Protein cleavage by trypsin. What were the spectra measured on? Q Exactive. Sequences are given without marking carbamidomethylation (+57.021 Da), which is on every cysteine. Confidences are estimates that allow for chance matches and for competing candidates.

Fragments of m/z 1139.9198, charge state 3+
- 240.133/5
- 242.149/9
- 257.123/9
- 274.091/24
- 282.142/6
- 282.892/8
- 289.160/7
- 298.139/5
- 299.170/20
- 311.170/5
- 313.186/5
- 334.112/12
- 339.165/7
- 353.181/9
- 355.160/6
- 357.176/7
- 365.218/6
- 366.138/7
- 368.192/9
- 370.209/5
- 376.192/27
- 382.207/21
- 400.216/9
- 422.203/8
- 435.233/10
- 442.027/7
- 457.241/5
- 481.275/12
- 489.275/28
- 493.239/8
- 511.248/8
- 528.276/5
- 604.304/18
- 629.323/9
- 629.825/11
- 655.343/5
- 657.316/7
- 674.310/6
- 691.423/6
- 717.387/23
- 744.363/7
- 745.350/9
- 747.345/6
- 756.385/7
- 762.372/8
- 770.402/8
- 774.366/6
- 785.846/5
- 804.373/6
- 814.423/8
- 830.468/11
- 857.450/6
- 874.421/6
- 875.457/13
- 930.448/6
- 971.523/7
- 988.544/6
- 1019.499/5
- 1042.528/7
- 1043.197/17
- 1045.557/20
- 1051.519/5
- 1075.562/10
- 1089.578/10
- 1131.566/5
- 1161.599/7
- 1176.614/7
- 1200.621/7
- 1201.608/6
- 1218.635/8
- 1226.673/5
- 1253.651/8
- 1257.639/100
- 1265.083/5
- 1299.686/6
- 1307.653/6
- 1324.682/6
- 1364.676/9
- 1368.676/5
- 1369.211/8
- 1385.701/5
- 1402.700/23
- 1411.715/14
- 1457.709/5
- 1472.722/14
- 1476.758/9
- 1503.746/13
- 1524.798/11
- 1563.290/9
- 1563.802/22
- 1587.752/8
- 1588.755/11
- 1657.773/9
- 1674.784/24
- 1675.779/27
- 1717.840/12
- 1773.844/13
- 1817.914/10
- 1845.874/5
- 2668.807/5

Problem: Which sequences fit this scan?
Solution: QIQSAYALLTEVQQAVSDSQPDSQILDLSNR
Probability correct: 0.90
Runners-up: none close

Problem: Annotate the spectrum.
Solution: 289.160 y2 +NR | 376.192 y3 +S | 489.275 y4 +L | 604.304 y5 +D | 717.387 y6 +L | 830.468 y7 +I | 1045.557 y9 +SQ | 1257.639 y11 +PD | 629.323 y11^2 | 1385.701 y12 +Q | 1472.722 y13 +S | 1587.752 y14 +D | 1674.784 y15 +S | 1773.844 y16 +V | 242.149 b2 +QI | 370.209 b3 +Q | 457.241 b4 +S | 528.276 b5 +A | 762.372 b7 +YA | 875.457 b8 +L | 988.544 b9 +L | 1089.578 b10 +T | 1218.635 b11 +E | 1368.676 y12-NH3 | 1657.773 y15-NH3 | 353.181 b3-NH3 | 511.248 b5-NH3 | 674.310 b6-NH3 | 744.363 b7-H2O | 745.350 b7-NH3 | 857.450 b8-H2O | 971.523 b9-NH3 | 1200.621 b11-H2O | 1201.608 b11-NH3 | 1299.686 b12-H2O | 257.123 QQ internal | 299.170 QAV internal | 339.165 EVQ-H2O internal | 357.176 EVQ internal | 400.216 IQSA internal | 629.825 y11^2 13C | 1588.755 y14 13C | 1675.779 y15 13C

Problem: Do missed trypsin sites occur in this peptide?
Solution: No missed cleavages.

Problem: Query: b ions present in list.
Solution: b2, b3, b4, b5, b7, b8, b9, b10 and b11.

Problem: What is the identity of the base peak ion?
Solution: The ion y11 accounts for m/z 1257.639: the last 11 residues (PDSQILDLSNR), charge 1+.